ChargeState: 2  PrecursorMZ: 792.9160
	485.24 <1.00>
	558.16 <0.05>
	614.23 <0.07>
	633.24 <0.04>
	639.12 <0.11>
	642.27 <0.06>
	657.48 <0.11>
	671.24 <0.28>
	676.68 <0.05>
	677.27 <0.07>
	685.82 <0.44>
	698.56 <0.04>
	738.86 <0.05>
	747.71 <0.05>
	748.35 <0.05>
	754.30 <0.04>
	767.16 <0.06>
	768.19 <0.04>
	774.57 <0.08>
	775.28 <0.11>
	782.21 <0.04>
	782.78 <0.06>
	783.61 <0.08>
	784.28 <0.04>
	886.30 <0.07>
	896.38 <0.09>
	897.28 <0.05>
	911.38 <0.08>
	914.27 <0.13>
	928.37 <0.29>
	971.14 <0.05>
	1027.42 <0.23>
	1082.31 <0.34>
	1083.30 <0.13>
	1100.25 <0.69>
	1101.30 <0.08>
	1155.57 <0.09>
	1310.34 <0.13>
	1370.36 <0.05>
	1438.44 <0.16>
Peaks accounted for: y4 485.24, y5 +E 614.23, y6 +G 671.24, y8 +QE 928.37, y9 +V 1027.42, y10 +Q 1155.57, y11²⁺ +Q 642.27, y12²⁺ +S 685.82, b5 558.16, b6 +V 657.48, b8 +QE 914.27, b10 +GE 1100.25, b12 +PI 1310.34, b13 +Q 1438.44, y7-H2O 782.21, y8-NH3 911.38, y11-H2O²⁺ 633.24, b6-H2O 639.12, b7-H2O 767.16, b8-H2O 896.38, b10-H2O 1082.31, a8 886.30, b10-H2O 13C 1083.30, b10 13C 1101.30
Interpretation: TISQQVQEGEPIQK [very strong, 99%]
Molecular formula: C67H113N19O25 | Calculated monoisotopic mass: 1583.8155 Da | Precursor mass error: +1.2 ppm | Matched intensity: 84% | Bonds covered: 10 of 13 | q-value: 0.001 | Order taken from the database: T1-I2, Q7-E8, P11-I12

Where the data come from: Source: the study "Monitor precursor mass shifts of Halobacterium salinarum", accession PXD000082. Organisms in this study: Halobacterium salinarum and Homo sapiens. The sample: strain: NRC-1; material: gas vesicle-depleted cell lysate; medium: complex Halobacterium medium with trace metals (CM+). Proteins were proteolysed with trypsin. These are CID spectra acquired on LTQ Orbitrap. The fragment scans are low resolution (about ±0.5 m/z).